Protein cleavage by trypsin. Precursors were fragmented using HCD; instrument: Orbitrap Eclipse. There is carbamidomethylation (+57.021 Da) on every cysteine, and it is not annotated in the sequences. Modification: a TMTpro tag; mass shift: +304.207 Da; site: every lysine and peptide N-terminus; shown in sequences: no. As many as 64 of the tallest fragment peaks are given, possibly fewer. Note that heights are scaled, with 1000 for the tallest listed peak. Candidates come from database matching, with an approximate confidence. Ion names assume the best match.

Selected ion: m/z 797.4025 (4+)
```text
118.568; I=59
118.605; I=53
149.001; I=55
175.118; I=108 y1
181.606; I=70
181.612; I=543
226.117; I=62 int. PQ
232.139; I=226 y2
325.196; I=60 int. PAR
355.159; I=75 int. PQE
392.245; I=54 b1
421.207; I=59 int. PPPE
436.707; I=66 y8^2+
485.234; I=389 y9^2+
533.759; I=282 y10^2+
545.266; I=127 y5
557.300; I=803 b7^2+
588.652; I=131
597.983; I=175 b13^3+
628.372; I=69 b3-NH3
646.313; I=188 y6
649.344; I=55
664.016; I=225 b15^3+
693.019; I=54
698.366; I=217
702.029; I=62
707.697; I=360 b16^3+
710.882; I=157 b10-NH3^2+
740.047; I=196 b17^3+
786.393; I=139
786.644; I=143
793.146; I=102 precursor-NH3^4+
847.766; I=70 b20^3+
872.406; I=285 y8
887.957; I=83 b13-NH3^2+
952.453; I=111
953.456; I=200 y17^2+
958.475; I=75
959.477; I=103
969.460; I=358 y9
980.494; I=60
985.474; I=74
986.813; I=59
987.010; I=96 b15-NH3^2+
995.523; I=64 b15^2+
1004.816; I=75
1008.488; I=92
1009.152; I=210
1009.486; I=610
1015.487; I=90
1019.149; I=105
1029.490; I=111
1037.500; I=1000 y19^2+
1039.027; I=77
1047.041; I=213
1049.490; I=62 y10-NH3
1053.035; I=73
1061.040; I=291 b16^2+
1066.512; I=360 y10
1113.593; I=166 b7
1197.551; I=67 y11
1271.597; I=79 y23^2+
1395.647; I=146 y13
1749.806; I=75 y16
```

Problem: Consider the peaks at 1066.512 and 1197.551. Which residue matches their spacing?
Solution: The residue mass of methionine (M) is 131.040, which matches the gap of 131.039.

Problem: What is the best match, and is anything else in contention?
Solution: SPRPQQDPARPQEPTMPPPETPSEGR (99%)

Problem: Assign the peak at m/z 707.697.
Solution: m/z 707.697 represents b16^3+, namely the first 16 residues (SPRPQQDPARPQEPTM), charge 3+.